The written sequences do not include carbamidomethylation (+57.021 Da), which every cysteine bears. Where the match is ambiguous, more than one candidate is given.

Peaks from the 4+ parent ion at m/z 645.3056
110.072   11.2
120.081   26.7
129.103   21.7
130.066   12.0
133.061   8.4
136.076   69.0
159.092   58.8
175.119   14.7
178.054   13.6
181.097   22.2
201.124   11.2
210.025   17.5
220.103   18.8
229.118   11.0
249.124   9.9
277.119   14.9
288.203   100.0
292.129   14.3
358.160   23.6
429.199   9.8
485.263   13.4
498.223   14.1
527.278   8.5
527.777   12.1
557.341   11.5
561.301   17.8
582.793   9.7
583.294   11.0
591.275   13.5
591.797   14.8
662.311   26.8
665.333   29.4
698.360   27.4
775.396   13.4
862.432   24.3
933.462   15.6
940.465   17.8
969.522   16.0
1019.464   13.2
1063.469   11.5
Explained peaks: y1 +R 175.119; y2 +L 288.203; y5 +TGD 561.301; y6 +H 698.360; y8 +NQ 940.465; y9 2+ +I 527.278; y10 2+ +E 591.797; y11 2+ +F 665.333; b2 +YQ 292.129; b9 1063.469; y10-H2O 2+ 582.793; int DL-CO 201.124; int DL 229.118; int FE-CO 249.124; int FE 277.119; immonium H 110.072; immonium F 120.081; immonium Y 136.076; immonium W 159.092; y10-H2O 2+ iso1 583.294
ID: YQKLGDEDNWFEINQHTGDLR (prob. 99%)
Precursor mass error: +1.9 ppm
Bond coverage: 10 of 20
Source protein: Desmocollin-1 (DSC1, Q08554)
Precursor neutral mass: 2577.193 Da
Order not fixed by the main ion series: Y1-Q2, K3-N9, N14-Q15, T17-D19

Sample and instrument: The analysed material came from Homo sapiens. Conditions of this sample: material: skin epidermis. Protease used: trypsin. The peptide ions were fragmented by HCD; the mass spectrometer was Q Exactive.